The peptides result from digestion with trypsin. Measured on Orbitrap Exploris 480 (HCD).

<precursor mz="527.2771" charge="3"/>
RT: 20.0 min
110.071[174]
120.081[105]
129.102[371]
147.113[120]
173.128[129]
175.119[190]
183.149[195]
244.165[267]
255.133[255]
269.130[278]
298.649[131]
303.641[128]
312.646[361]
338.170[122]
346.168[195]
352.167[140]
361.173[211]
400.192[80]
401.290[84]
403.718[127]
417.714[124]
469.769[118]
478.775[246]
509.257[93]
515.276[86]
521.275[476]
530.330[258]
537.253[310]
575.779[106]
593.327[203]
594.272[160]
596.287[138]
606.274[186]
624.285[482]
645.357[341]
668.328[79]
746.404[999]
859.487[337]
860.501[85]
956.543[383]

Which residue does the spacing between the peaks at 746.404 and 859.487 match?
Gap: 113.083 | Match: leucine or isoleucine (L/I) | Residue mass: 113.084

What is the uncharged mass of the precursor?
Using (m/z − 1.00728) × 3, the mass is 1578.809 Da.

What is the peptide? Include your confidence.
NREHSPLTDELIR, 0.99

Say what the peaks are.
imm. H (110.07), y1 (175.12), b4 2+ (269.13), b5-H2O 2+ (303.64), b5 2+ (312.65), b6-H2O 2+ (352.17), b6 2+ (361.17), b3 (400.19), y3 (401.29), b7 2+ (417.71), y8-H2O 2+ (469.77), y8 2+ (478.78), a4 (509.26), precursor-H2O 3+ (521.28), y4 (530.33), b4 (537.25), a5 (596.29), b5-H2O (606.27), b5 (624.29), y5 (645.36), y6 (746.40), y7 (859.49), y8 (956.54)

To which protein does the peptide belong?
Formate acetyltransferase (Amuc_1543, B2ULH7), residues 209 to 221.